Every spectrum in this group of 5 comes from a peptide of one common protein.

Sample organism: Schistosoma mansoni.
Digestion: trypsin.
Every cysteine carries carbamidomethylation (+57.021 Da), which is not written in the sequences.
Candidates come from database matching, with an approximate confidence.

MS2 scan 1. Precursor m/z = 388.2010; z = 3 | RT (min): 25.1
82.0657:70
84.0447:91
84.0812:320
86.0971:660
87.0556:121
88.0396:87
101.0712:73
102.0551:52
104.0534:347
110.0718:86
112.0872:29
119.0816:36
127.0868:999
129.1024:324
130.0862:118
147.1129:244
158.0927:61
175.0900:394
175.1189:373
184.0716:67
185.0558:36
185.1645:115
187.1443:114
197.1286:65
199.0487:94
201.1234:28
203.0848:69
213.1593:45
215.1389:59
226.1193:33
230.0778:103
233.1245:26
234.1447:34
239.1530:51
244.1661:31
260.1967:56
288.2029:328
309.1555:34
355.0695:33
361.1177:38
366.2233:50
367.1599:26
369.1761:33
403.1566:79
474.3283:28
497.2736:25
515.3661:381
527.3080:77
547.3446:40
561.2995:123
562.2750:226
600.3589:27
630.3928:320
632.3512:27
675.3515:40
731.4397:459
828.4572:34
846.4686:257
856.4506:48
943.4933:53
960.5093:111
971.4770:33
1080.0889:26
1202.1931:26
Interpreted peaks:
y1	175.1189
y2	288.2029
y4	515.3661
y5	630.3928
y6	731.4397
y6(2+)	366.2233
y7	846.4686
y8	960.5093
b2	203.0848
y1-NH3	158.0927
y7-H2O	828.4572
a2	175.0900
internal VL-CO	185.1645
internal VL	213.1593
internal ND	230.0778
internal MND	361.1177
immonium K-NH3	84.0812
immonium L/I	86.0971
immonium N	87.0556
immonium D	88.0396
immonium M	104.0534
immonium R-NH3	112.0872
Candidate sequences: {"AMNDTDKVLR": 0.99}

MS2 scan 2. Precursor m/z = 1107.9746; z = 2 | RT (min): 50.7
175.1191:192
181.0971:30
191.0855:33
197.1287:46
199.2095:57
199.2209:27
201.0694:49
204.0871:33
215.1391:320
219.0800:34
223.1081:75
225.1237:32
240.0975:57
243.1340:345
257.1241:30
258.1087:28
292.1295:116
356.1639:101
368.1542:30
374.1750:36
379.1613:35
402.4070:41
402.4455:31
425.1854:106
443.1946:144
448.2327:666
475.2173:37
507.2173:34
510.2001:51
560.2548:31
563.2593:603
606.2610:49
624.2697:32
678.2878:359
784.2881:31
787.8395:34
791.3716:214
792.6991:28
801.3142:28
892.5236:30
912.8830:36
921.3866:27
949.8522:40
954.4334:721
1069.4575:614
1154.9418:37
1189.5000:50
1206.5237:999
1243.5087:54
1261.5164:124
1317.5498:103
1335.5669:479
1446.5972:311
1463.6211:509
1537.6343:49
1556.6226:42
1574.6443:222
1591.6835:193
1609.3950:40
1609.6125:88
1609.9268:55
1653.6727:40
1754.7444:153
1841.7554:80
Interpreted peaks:
y1	175.1191
y3	448.2327
y4	563.2593
y5	678.2878
y6	791.3716
y7	954.4334
y8	1069.4575
y9	1206.5237
y10	1335.5669
y11	1463.6211
y12	1591.6835
y13	1754.7444
y14(2+)	921.3866
b2	243.1340
b3	374.1750
b5	624.2697
b10	1261.5164
y9-NH3	1189.5000
y10-H2O	1317.5498
y11-NH3	1446.5972
y12-NH3	1574.6443
y12-NH3(2+)	787.8395
y14-NH3(2+)	912.8830
b2-H2O	225.1237
b3-H2O	356.1639
b4-H2O	443.1946
b5-H2O	606.2610
b10-H2O	1243.5087
a2	215.1391
internal MS-CO	191.0855
internal MS-H2O	201.0694
internal MS	219.0800
internal QE-H2O	240.0975
internal QQ	257.1241
internal QE	258.1087
internal YQ	292.1295
internal SYQ	379.1613
internal SYQQ	507.2173
internal MSYQ	510.2001
Candidate sequences: {"EIMSYQQEHDYIDDCLR": 0.99}

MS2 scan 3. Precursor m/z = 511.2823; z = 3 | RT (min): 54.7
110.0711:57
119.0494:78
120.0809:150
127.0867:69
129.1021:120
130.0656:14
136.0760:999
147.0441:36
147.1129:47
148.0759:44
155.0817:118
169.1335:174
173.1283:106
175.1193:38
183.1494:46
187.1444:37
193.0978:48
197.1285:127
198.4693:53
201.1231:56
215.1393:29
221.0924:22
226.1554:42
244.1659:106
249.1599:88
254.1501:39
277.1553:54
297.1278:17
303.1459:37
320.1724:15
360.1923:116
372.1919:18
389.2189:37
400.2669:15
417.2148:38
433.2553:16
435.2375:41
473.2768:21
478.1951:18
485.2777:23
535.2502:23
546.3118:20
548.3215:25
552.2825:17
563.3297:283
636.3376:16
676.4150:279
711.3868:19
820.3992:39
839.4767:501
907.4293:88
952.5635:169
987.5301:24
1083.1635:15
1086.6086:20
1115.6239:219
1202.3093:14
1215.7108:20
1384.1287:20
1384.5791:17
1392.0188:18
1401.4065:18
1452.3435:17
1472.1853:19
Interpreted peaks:
y1	147.1129
y2	244.1659
y3	400.2669
y4	563.3297
y5	676.4150
y6	839.4767
y7	952.5635
y8	1115.6239
b2	221.0924
b4	417.2148
y1-H2O	129.1021
y2-H2O	226.1554
a2	193.0978
a4	389.2189
internal GP-CO	127.0867
internal GP	155.0817
internal PV-CO	169.1335
internal PV	197.1285
internal YL-CO	249.1599
internal GPV	254.1501
internal YL	277.1553
internal YR	320.1724
internal PVY	360.1923
internal LYR	433.2553
internal PVYL	473.2768
internal PVYLY	636.3376
immonium Y	136.0760
Candidate sequences: {"YGPVYLYLYRPK": 0.99}

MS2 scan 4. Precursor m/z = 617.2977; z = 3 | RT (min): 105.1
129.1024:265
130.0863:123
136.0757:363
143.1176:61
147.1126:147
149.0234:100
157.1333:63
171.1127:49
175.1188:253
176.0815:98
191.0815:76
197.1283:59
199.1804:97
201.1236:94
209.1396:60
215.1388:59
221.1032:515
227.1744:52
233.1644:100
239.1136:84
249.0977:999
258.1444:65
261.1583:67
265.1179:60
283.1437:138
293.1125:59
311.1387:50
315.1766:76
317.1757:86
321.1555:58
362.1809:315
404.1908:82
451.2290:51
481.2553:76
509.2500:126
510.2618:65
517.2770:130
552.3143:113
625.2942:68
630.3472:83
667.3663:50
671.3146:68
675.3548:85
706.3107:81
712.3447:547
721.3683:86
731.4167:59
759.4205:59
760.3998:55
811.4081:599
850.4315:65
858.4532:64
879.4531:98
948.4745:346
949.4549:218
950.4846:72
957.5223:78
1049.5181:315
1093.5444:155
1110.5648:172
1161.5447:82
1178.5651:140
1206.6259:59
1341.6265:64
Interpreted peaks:
y1	175.1188
y4	552.3143
y5	712.3447
y6	811.4081
y7	948.4745
y8	1049.5181
y9	1178.5651
y10	1341.6265
y10(2+)	671.3146
b2	249.0977
b3	362.1809
b4	509.2500
y2-NH3	321.1555
y9-NH3	1161.5447
a2	221.1032
a4	481.2553
internal TI-H2O	197.1283
internal TI	215.1388
internal LF-CO	233.1644
internal TH	239.1136
internal LF	261.1583
internal YE-CO	265.1179
internal FY-CO	283.1437
internal YE	293.1125
internal FY	311.1387
immonium Y	136.0757
Candidate sequences: {"[Gln->pyro-Glu]-QHLFYETHVCTIYR": 0.90}

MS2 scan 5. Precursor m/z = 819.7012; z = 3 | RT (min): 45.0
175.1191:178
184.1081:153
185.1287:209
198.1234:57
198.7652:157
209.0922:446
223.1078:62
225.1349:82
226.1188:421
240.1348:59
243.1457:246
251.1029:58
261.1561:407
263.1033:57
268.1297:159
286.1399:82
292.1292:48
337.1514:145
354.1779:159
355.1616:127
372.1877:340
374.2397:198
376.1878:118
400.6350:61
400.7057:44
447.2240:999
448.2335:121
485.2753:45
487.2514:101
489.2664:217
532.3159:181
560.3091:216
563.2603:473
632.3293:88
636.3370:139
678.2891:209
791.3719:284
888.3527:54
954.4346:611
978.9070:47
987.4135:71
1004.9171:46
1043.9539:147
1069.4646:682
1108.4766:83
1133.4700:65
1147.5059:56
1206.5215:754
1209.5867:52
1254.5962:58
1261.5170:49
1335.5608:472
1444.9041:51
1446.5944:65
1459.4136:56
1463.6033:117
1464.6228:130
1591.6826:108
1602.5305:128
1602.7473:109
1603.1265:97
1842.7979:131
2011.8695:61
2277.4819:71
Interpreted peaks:
y1	175.1191
y3	448.2335
y4	563.2603
y5	678.2891
y6	791.3719
y7	954.4346
y8	1069.4646
y9	1206.5215
y10	1335.5608
y12	1591.6826
b2	243.1457
b3	372.1877
b4	485.2753
y11-NH3	1446.5944
b2-H2O	225.1349
b2-NH3	226.1188
b3-H2O	354.1779
b3-NH3	355.1616
b18-NH3(2+)	1133.4700
internal SY-CO	223.1078
internal SY	251.1029
internal YQ	292.1292
Candidate sequences: {"NKEIMSYQQEHDYIDDCLR": 0.99}

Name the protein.
DUF3800 domain-containing protein (G4LX23).

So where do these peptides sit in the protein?
NKEIMSYQQEHDYIDDCLR (3-21), EIMSYQQEHDYIDDCLR (5-21), QHLFYETHVCTIYR (27-40), AMNDTDKVLR (148-157), YGPVYLYLYRPK (256-267).

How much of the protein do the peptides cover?
Sequence coverage is 18% (55 of 300 residues).